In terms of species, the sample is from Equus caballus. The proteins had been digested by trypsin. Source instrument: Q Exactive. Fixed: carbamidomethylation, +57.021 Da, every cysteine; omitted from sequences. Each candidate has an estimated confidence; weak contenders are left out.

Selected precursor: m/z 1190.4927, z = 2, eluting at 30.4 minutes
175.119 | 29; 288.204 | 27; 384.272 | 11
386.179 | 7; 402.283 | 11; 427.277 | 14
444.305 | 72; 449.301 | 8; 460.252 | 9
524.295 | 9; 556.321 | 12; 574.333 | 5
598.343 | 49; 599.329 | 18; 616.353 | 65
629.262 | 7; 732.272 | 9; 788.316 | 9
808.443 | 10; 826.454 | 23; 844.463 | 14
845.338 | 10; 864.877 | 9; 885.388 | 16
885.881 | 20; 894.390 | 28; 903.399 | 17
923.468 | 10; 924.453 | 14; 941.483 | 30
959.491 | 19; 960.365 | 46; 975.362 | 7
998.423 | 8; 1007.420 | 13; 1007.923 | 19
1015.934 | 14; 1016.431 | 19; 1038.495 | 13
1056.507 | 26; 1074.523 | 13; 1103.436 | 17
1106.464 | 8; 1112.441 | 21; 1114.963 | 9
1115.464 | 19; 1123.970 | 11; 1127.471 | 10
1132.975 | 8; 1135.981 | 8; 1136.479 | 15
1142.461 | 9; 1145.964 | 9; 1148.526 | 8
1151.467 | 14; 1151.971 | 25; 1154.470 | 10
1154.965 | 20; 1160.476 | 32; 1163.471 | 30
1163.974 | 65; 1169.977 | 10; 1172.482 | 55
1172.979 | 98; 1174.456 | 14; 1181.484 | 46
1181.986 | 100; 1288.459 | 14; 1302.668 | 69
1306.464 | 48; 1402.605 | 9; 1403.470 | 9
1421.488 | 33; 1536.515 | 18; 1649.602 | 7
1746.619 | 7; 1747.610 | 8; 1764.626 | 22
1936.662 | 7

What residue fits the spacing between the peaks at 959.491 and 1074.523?
A difference of 115.032 is observed; it matches aspartate (D), residue mass 115.027.

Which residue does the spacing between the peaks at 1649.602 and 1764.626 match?
The gap amounts to 115.024; the matching residue is aspartate (D) at residue mass 115.027.

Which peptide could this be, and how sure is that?
- DTDQDGRGDACDDDIDGDRIR (confident, 99%)

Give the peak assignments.
175.119 y1, 288.204 y2, 444.305 y3, 616.353 y5, 844.463 y7, 959.491 y8, 1074.523 y9, 903.399 y16(2+), 1132.975 y20(2+), 788.316 b7, 845.338 b8, 960.365 b9, 1306.464 b12, 1421.488 b13, 1536.515 b14, 1649.602 b15, 1764.626 b16, 1936.662 b18, 1103.436 b20(2+), 427.277 y3-17, 598.343 y5-18, 599.329 y5-17, 826.454 y7-18, 941.483 y8-18, 1056.507 y9-18, 1402.605 y12-18, 894.390 y16-18(2+), 1015.934 y18-18(2+), 1016.431 y18-17(2+), 1123.970 y20-18(2+), 1288.459 b12-18, 1403.470 b13-18, 1746.619 b16-18, 1747.610 b16-17, 1181.484 parent-18(2+), 1181.986 parent-17(2+), 386.179 int(DGRG)

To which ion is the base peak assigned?
m/z 1181.986 is labelled parent-17(2+), which refers to the whole peptide after loss of ammonia.

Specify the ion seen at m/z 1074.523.
Peak m/z 1074.523 -> y9: the last 9 residues (DDIDGDRIR), charge 1+.

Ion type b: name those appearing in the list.
b7, b8, b9, b12, b13, b14, b15, b16, b18 and b20.